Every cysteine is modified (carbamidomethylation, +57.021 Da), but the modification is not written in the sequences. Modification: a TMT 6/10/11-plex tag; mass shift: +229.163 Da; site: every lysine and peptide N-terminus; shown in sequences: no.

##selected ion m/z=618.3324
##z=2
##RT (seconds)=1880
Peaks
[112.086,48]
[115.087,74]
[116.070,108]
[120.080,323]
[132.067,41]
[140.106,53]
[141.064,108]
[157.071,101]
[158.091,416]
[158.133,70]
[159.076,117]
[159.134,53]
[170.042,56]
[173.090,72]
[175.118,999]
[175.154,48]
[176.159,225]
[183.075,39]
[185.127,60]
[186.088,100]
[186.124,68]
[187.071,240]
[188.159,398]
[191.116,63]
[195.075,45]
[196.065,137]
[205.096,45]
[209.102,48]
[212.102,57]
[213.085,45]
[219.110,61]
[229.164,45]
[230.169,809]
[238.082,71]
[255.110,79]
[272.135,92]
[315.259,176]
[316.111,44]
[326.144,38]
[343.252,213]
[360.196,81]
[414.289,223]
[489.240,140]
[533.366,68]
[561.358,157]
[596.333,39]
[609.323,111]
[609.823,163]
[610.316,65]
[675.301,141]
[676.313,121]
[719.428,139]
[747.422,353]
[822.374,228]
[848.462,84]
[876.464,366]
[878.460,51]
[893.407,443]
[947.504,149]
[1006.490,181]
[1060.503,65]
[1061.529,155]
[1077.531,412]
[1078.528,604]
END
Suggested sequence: LAFGEEANR
Certainty: confident
Lower-ranked matches: none found
PTMs: only the fixed ones; Molecular formula: C51[13C]4H87N14[15N]O17; Theoretical neutral mass: 1234.6509 Da; Share of listed intensity explained: 63%; Bonds covered: 7 of 8; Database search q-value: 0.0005; Protein match: Uncharacterized protein (HaLaN_00042, A0A699YR05); Stretches of unproven order: G4-E5
Fragment annotation: R-NH3 immonium 112.086 | F immonium 120.080 | y1-NH3 158.091 | int. GE-CO 159.076 | y1 175.118 | int. AN 186.088 | int. GE 187.071 | int. AF-CO 191.116 | int. FG 205.096 | int. AF 219.110 | cleaved tag 230.169 | y2-NH3 272.135 | a1 315.259 | int. GEE 316.111 | b1 343.252 | y3 360.196 | b2 414.289 | y4 489.240 | a3 533.366 | b3 561.358 | precursor-H2O^2 609.323 | precursor-NH3^2 609.823 | y6 675.301 | a5 719.428 | b5 747.422 | y7 822.374 | a6 848.462 | b6 876.464 | y8 893.407 | b7 947.504

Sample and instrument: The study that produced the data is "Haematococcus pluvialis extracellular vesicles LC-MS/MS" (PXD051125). Sample details: organism: Haematococcus pluvialis; material: extracellular vesicles from culture medium; treatment: high light (350 µmol/m2/s) and sodium acetate (45 mM) stress; extract: exosome protein extraction kit, tryptic peptides; method: TMT labelling, HPLC fractionation, LC-MS/MS. The protease here was trypsin.